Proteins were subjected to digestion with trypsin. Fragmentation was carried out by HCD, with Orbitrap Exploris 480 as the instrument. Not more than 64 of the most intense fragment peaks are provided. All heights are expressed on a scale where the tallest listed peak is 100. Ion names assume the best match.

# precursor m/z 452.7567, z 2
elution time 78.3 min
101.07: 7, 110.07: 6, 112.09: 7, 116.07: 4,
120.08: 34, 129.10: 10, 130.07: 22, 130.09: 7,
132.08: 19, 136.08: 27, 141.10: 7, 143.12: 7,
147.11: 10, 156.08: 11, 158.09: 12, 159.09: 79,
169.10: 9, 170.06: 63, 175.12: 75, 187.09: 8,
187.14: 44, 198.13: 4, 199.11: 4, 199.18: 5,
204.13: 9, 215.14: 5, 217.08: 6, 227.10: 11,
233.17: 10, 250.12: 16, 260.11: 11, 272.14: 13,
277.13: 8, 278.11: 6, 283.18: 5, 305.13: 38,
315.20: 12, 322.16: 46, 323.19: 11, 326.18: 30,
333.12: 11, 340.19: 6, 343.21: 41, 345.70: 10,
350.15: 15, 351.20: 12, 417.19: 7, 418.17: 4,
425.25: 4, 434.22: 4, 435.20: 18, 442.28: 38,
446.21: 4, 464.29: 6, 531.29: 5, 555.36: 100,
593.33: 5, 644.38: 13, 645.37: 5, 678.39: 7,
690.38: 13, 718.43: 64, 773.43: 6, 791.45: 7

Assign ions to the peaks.
- 112.09: imm R-NH3
- 136.08: imm Y
- 141.10: int. PA-CO
- 158.09: y1-NH3
- 159.09: imm W
- 169.10: int. PA
- 175.12: y1
- 322.16: a2
- 326.18: y3-NH3
- 343.21: y3
- 350.15: b2
- 351.20: y6-NH3++
- 425.25: y4-NH3
- 442.28: y4
- 555.36: y5
- 718.43: y6

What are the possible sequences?
WYLVPAR - secure